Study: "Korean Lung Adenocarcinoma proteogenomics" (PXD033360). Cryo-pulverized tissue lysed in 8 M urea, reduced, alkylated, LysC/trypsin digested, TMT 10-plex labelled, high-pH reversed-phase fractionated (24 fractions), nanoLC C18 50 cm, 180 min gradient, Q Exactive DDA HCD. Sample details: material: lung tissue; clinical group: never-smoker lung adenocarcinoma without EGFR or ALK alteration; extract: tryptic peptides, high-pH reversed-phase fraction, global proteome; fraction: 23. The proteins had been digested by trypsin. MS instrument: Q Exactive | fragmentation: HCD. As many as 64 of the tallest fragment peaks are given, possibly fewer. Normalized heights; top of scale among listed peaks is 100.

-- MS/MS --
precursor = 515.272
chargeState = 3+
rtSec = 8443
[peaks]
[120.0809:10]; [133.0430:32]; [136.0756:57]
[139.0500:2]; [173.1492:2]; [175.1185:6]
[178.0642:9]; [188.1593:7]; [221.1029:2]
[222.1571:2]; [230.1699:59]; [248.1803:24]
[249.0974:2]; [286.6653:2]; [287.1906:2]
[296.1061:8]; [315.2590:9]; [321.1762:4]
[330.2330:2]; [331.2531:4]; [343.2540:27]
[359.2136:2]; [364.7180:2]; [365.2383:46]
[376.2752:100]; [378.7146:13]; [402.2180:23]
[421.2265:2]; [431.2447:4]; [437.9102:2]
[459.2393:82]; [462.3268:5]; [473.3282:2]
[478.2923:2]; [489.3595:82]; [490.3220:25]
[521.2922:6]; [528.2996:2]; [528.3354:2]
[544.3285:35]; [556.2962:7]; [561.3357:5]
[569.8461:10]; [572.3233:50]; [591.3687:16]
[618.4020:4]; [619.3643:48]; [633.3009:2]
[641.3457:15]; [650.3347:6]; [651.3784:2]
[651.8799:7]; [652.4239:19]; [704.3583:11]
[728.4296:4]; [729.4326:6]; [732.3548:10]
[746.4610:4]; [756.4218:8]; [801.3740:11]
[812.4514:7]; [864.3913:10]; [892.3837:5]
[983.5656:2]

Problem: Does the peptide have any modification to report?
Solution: Yes, report a TMT 6/10/11-plex tag on the N-terminus, carbamidomethylation on C5, carbamidomethylation on C6 and a TMT 6/10/11-plex tag on K9.

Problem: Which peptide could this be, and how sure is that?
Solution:
#1 [+229.1629]-GDGLC[+57.0215]C[+57.0215]YLK[+229.1629] (very strong)

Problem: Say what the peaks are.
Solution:
376.2752 → y1
489.3595 → y2
652.4239 → y3
812.4514 → y4
287.1906 → b1
402.2180 → b2
459.2393 → b3
572.3233 → b4
732.3548 → b5
892.3837 → b6
431.2447 → a3
544.3285 → a4
704.3583 → a5
864.3913 → a6
133.0430 → immonium C(cam)
136.0756 → immonium Y
230.1699 → intact tag

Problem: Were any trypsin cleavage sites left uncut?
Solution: It has none.

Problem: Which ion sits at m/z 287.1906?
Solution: Peak at m/z 287.1906, assigned b1: the first residue (G), charge 1+.

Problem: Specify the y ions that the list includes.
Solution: y1, y2, y3 and y4.

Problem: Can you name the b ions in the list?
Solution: b1, b2, b3, b4, b5 and b6.